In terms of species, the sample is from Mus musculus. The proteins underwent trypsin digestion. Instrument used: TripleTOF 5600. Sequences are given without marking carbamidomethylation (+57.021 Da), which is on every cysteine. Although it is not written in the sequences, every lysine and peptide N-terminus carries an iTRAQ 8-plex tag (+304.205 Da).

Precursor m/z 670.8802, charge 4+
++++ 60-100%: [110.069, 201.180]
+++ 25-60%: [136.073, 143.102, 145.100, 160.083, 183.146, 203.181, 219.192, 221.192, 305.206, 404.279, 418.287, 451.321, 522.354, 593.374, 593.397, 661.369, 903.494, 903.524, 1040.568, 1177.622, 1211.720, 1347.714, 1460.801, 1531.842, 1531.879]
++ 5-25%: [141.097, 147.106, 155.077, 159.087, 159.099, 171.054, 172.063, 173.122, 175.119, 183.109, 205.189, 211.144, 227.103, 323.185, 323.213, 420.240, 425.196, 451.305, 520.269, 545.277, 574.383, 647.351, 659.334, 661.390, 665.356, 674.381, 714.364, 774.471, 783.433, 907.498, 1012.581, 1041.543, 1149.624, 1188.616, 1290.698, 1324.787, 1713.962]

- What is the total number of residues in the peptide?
  19 residues.

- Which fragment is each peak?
  y1 = 451.321, y2 = 522.354, y3 = 593.397, b3 = 661.390, b4 = 774.471, b5 = 903.524, b6 = 1040.568, b7 = 1177.622, b8 = 1290.698, b9 = 1347.714, b9(2+) = 674.381, b10 = 1460.801, b11 = 1531.842, b9-H2O(2+) = 665.356, b13-H2O = 1713.962, a7 = 1149.624, immonium H = 110.069

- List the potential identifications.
  IQDLEHHLGLALSEVQAAK (confidence 0.99)